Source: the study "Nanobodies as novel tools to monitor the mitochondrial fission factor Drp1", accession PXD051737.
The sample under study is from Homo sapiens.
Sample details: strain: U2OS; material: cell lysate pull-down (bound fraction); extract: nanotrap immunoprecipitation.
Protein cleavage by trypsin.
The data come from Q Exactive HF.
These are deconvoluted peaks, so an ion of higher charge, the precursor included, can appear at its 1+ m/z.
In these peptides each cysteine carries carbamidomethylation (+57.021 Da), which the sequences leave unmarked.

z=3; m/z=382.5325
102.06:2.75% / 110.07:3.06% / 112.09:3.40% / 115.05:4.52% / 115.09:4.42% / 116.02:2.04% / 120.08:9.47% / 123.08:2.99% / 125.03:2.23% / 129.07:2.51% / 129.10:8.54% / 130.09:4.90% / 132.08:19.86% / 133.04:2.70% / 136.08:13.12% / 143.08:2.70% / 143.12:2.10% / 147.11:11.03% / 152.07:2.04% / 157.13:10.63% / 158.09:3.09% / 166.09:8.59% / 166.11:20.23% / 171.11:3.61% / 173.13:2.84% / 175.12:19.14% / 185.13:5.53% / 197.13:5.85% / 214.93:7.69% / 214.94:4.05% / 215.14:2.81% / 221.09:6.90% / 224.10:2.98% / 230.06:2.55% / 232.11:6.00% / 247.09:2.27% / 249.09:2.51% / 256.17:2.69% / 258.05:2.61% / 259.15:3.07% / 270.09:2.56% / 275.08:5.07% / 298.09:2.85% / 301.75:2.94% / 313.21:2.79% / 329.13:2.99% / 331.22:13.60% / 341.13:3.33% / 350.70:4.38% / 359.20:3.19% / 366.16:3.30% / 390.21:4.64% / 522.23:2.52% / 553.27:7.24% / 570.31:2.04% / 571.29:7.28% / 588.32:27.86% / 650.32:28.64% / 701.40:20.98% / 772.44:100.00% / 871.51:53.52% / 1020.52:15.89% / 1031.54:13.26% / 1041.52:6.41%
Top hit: NCVAIAADRR, probability 99%
Elemental formula: C45H80N18O15S | Theoretical neutral mass: 1144.5771 Da | Precursor mass error: -1.3 ppm | Bonds covered: 8 of 9 | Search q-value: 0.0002 | Observed mass: 1144.576 Da
Fragment matches:
y1 175.12
y2 331.22
y2^2+ 166.11
y4^2+ 259.15
y5 588.32
y6 701.40
y7 772.44
y8 871.51
y9 1031.54
b2 275.08
y1-NH3 158.09
y2-H2O 313.21
y5-H2O 570.31
y5-NH3 571.29
b2-NH3 258.05
a2 247.09
internal-AA-CO 115.09
internal-AA 143.08
internal-VA-CO 143.12
internal-AI-CO 157.13
internal-VA 171.11
internal-AI 185.13
internal-AIA 256.17
imm. R-NH3 112.09
imm. C(cam) 133.04